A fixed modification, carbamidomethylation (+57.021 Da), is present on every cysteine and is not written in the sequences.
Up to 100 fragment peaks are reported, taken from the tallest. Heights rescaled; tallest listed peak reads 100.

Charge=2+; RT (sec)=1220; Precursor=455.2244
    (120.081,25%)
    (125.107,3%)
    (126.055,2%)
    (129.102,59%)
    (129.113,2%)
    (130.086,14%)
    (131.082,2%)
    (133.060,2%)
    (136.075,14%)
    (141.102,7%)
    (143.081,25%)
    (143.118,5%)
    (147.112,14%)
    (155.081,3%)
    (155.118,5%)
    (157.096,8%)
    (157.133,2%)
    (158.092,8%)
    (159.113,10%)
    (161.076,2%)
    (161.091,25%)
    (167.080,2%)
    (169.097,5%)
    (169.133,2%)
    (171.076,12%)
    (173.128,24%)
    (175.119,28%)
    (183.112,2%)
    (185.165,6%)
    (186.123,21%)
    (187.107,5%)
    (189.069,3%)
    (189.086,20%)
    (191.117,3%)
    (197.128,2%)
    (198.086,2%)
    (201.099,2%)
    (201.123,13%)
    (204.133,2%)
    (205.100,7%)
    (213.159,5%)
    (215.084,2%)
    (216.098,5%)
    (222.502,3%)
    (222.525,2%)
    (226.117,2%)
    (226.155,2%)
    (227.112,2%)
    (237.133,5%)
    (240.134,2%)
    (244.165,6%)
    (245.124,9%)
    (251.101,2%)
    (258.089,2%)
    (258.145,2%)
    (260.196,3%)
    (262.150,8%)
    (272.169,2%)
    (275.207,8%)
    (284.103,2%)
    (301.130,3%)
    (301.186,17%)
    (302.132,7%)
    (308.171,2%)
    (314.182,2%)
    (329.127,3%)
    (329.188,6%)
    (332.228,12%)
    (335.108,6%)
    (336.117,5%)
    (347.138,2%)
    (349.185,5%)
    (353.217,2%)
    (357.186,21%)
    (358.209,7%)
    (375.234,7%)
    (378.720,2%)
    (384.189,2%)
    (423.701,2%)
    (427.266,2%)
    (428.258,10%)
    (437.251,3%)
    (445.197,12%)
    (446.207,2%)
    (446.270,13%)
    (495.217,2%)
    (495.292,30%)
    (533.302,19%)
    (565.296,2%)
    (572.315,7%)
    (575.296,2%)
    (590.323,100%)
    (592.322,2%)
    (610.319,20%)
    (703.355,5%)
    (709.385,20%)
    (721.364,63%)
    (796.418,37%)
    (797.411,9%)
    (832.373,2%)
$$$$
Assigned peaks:
- 175.119: y_1
- 262.150: y_2
- 375.234: y_3
- 446.270: y_4
- 533.302: y_5
- 590.323: y_6
- 721.364: y_7
- 189.086: b_2
- 158.092: y_1-17
- 245.124: y_2-17
- 358.209: y_3-17
- 428.258: y_4-18
- 572.315: y_6-18
- 703.355: y_7-18
- 171.076: b_2-18
- 161.091: a_2
- 198.086: int(GSA-18)
- 216.098: int(GSA)
- 347.138: int(MGSA)
- 129.113: immonium R
Possible sequences:
1. STMGSAISR | 0.99
Modified residues: none; Formula: C35H64N12O14S; Calculated monoisotopic mass: 908.4386 Da; Mass error: -4.7 ppm; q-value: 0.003; Protein match: Tumor protein D54 (Tpd52l2, Q9CYZ2); Organism: Mus musculus; Peptide ends: one end was not made by the enzyme

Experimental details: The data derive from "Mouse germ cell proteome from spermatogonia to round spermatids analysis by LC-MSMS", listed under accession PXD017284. The sample was sourced from Mus musculus. The sample: material: male germ cells; fraction: fraction 4. The proteins had been digested by trypsin. Run on Q Exactive HF, fragmented with HCD.